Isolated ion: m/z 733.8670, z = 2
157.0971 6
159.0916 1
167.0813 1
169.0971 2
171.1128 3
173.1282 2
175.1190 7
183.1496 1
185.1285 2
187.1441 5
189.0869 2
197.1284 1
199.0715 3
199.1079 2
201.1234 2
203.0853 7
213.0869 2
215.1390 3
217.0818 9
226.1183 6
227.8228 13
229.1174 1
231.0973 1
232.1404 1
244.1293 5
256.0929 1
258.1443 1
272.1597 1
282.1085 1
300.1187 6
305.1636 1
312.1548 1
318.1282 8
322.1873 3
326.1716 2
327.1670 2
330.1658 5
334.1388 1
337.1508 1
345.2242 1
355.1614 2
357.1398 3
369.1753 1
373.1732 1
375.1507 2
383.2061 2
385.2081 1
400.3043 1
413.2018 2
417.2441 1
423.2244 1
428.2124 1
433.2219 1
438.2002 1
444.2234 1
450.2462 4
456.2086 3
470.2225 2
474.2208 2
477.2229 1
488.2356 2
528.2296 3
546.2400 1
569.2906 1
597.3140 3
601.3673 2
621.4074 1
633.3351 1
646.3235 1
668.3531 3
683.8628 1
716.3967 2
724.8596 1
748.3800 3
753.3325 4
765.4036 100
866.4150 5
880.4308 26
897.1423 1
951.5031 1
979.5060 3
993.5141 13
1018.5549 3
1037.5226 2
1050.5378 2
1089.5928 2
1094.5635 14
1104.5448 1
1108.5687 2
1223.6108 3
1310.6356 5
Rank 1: GVSETLDPAFQFR [99%]
Mods: none
Intensity explained: 72%
Bonds covered: 11 of 12
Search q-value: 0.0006
Measured neutral mass: 1465.719 Da
Stretches of unproven order: G1-V2
Peaks accounted for: 157.0971 -> b2, 169.0971 -> PA internal, 175.1190 -> y1, 187.1441 -> TL-CO internal, 189.0869 -> SE-CO internal, 197.1284 -> TL-H2O internal, 199.0715 -> SE-H2O internal, 201.1234 -> LD-CO internal, 213.0869 -> DP internal, 215.1390 -> TL internal, 217.0818 -> SE internal, 226.1183 -> b3-H2O, 229.1174 -> LD internal, 231.0973 -> ET internal, 244.1293 -> b3, 300.1187 -> SET-H2O internal, 305.1636 -> y2-NH3, 312.1548 -> TLD-H2O internal, 318.1282 -> SET internal, 322.1873 -> y2, 326.1716 -> LDP internal, 330.1658 -> TLD internal, 355.1614 -> b4-H2O, 373.1732 -> b4, 383.2061 -> y6^2, 433.2219 -> y3-NH3, 444.2234 -> PAFQ internal, 450.2462 -> y3, 456.2086 -> b5-H2O, 474.2208 -> b5, 569.2906 -> b6-H2O, 597.3140 -> y4, 668.3531 -> y5, 724.8596 -> prec-H2O^2, 748.3800 -> y6-NH3, 765.4036 -> y6, 880.4308 -> y7, 993.5141 -> y8, 1094.5635 -> y9, 1223.6108 -> y10, 1310.6356 -> y11

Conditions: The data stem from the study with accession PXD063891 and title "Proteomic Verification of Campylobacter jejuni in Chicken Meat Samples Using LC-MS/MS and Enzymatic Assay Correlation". Experimental condition: material: bacterial colonies isolated from retail chicken meat; medium: selective agar, microaerobic, 37 °C; extract: whole-cell lysate, in-gel trypsin digest. Proteolytic enzyme: trypsin. Instrument = Orbitrap Exploris 240.